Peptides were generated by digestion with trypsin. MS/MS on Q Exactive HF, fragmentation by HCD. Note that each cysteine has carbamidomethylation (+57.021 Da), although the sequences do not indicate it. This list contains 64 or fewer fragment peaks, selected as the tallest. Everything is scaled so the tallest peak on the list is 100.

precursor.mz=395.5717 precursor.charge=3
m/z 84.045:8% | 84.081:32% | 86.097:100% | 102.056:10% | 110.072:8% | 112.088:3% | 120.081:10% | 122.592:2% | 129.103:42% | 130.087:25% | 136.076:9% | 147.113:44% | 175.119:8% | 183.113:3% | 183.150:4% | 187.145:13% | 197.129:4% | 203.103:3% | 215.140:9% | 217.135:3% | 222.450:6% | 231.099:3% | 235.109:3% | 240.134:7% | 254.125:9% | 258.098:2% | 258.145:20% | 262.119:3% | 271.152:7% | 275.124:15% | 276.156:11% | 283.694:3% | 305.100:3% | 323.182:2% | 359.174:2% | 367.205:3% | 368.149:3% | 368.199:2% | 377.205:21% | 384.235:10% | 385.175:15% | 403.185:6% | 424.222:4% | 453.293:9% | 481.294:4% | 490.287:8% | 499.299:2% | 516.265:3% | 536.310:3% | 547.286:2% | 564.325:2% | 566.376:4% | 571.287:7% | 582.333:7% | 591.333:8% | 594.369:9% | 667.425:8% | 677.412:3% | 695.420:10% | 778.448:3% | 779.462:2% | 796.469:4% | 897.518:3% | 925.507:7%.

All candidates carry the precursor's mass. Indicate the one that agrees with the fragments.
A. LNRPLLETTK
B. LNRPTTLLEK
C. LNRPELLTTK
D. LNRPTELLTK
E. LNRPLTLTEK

Selected: E, LNRPLTLTEK. Matched b and y ions stand at 6 for A, 7 for B, 4 for C, 5 for D and 10 for E.

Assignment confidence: confident, 99%
Labelled peaks:
* 84.045 = imm(E-H2O)
* 84.081 = imm(K-NH3)
* 86.097 = imm(L/I)
* 102.056 = imm(E)
* 112.088 = imm(R-NH3)
* 129.103 = y_1-H2O+
* 130.087 = y_1-NH3+
* 147.113 = y_1+
* 187.145 = int(LT-CO)
* 197.129 = int(LT-H2O)
* 203.103 = int(TE-CO)
* 215.140 = int(LT)
* 231.099 = int(TE)
* 258.145 = y_2-H2O+
* 271.152 = int(NR)
* 276.156 = y_2+
* 367.205 = b_3-NH3+
* 377.205 = y_3+
* 384.235 = b_3+
* 453.293 = a_4+
* 481.294 = b_4+
* 490.287 = y_4+
* 536.310 = y_9++
* 566.376 = a_5+
* 591.333 = y_5+
* 594.369 = b_5+
* 667.425 = a_6+
* 677.412 = b_6-H2O+
* 695.420 = b_6+